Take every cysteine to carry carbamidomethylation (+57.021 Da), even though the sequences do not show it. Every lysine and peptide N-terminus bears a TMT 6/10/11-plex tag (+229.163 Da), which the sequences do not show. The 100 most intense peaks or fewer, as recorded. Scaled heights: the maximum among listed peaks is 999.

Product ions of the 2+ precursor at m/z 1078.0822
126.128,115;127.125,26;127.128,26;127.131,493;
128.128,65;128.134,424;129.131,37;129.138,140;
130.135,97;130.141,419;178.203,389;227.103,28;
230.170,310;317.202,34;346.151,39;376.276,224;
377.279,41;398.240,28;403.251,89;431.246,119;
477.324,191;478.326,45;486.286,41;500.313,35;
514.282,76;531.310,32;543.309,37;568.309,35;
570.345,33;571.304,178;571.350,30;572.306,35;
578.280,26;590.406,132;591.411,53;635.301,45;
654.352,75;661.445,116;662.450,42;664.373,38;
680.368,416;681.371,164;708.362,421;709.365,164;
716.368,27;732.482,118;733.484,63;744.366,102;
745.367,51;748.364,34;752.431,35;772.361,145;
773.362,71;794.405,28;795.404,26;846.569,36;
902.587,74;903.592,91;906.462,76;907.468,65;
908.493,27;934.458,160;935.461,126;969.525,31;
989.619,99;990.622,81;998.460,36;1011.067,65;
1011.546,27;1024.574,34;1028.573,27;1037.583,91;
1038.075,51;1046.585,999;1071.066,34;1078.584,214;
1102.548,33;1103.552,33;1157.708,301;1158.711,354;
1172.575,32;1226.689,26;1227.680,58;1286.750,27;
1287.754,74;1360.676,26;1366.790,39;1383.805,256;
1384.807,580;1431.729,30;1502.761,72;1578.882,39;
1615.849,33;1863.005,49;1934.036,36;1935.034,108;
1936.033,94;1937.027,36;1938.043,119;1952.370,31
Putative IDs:
  SNM(ox)GHPEPASGLAALTK, probability 0.99
Modifications: oxidation on M3
Share of listed intensity explained: 57%
Cleavages seen: 14 of 16
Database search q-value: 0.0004
From protein: Fatty acid synthase (Fasn, P19096)
Location: 327-343
Stretches of unproven order: P8-A9, G11-L12
Explained peaks: 376.276 -> y1 | 477.324 -> y2 | 590.406 -> y3 | 661.445 -> y4 | 732.482 -> y5 | 902.587 -> y7 | 989.619 -> y8 | 1157.708 -> y10 | 1286.750 -> y11 | 1383.805 -> y12 | 317.202 -> b1 | 431.246 -> b2 | 578.280 -> b3 | 635.301 -> b4 | 772.361 -> b5 | 998.460 -> b7 | 1366.790 -> y12-17 | 514.282 -> b3-64 | 571.304 -> b4-64 | 708.362 -> b5-64 | 934.458 -> b7-64 | 1102.548 -> b9-64 | 403.251 -> a2 | 744.366 -> a5 | 230.170 -> intact tag | 126.128 -> tag reporter | 127.125 -> tag reporter | 127.128 -> tag reporter | 127.131 -> tag reporter | 128.128 -> tag reporter | 128.134 -> tag reporter | 129.131 -> tag reporter | 129.138 -> tag reporter | 130.135 -> tag reporter | 130.141 -> tag reporter | 377.279 -> y1 isotope | 478.326 -> y2 isotope | 572.306 -> b4-64 isotope | 591.411 -> y3 isotope | 662.450 -> y4 isotope | 709.365 -> b5-64 isotope | 733.484 -> y5 isotope | 745.367 -> a5 isotope | 773.362 -> b5 isotope | 935.461 -> b7-64 isotope | 990.622 -> y8 isotope | 1103.552 -> b9-64 isotope | 1158.711 -> y10 isotope

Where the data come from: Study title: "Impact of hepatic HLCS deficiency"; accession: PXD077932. In terms of species, the sample is from Mus musculus. Recorded for this sample: run type: fraction series; material: liver; genotype: Hlcs floxed; time: 24 h fasted; tmt mix: eGFP-injected control and iCre-injected Hlcs liver knockout; fraction: 3. The protein sample was treated with trypsin for digestion. Peptides were fragmented with HCD and the spectra were recorded on Orbitrap Fusion Lumos.